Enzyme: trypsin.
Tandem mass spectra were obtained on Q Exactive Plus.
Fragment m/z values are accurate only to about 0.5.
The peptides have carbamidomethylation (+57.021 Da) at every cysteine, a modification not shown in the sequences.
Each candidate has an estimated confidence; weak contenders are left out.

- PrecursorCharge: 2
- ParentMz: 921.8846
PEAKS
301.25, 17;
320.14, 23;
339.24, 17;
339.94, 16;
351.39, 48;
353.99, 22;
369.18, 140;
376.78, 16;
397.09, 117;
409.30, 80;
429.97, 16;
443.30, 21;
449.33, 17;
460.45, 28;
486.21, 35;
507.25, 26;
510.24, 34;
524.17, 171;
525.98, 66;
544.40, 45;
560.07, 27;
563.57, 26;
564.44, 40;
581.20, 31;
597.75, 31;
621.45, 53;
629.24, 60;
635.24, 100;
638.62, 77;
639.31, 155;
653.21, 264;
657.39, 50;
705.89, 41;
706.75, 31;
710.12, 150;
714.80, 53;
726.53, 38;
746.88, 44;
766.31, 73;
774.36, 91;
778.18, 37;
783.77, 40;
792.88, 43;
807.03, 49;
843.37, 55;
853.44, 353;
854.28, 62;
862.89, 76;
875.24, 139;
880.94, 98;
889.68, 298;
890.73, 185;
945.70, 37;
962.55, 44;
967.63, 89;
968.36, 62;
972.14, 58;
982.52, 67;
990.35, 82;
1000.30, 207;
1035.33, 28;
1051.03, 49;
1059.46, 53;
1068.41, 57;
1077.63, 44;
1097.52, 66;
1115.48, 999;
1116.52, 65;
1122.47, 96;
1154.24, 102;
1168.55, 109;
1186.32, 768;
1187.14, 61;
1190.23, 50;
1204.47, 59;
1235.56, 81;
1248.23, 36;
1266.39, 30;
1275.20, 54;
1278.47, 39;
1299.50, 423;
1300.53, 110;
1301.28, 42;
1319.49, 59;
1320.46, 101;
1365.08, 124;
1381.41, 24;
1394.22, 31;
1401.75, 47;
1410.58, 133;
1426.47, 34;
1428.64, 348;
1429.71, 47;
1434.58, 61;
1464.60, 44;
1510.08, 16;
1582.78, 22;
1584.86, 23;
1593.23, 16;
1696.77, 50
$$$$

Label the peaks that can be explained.
1115.48: y9
1186.32: y10
1299.50: y11
853.44: y7
1428.64: y12
653.21: y5
1000.30: y8
524.17: y4
639.31: b6-H2O
710.12: b7-H2O
1410.58: y12-H2O
397.09: b4-H2O
1300.53: y11 isotope
1168.55: y10-H2O
635.24: y5-H2O
990.35: b9
409.30: y3
766.31: y6
1097.52: y9-H2O
1116.52: y9 isotope
854.28: y7 isotope
1434.58: b13
1187.14: y10 isotope
629.24: a6
1319.49: b12
843.37: b8
714.80: y12++
1059.46: b10-H2O
657.39: b6
1429.71: y12 isotope
792.88: y14++

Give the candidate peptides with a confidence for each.
EEGVELADM(ox)SLEDM(ox)DK
Conf.: 99%
Alternatives: none

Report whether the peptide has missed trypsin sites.
Zero missed sites.

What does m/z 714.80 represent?
m/z 714.80 = y12++; the last 12 residues (ELADMSLEDMDK), charge 2+.

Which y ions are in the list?
y3, y4, y5, y6, y7, y8, y9, y10, y11, y12 and y14.